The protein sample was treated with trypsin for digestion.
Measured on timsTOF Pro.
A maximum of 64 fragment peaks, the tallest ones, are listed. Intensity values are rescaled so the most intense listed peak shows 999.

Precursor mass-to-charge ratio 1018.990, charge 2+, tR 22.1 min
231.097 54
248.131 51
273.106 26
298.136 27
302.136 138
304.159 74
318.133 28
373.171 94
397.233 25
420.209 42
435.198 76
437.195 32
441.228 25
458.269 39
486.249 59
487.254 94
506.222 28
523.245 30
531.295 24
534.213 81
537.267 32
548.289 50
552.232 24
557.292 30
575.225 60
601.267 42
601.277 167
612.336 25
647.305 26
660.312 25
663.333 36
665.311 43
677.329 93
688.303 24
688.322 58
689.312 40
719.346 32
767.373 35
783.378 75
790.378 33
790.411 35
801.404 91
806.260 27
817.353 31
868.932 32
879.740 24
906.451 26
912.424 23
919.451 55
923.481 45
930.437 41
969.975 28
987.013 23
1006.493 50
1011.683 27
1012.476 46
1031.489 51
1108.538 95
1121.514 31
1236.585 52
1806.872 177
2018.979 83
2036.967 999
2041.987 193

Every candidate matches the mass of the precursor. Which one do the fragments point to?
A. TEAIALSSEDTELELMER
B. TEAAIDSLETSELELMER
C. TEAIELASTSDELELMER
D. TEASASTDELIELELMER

B
The b and y ions that match come to 10 for A, 18 for B, 10 for C and 9 for D.

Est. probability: 0.99
Ion assignments: b2 (231.097), b3 (302.136), y2 (304.159), b4 (373.171), y3 (435.198), b5 (486.249), y4 (548.289), b6 (601.277), y5-NH3 (660.312), y5 (677.329), b7 (688.322), y13-H2O 2+ (767.373), b8-H2O (783.378), y6 (790.411), b8 (801.404), b9-H2O (912.424), y7 (919.451), b9 (930.437), y8 (1006.493), b10 (1031.489), y10 (1236.585), y16 (1806.872), precursor (2036.967)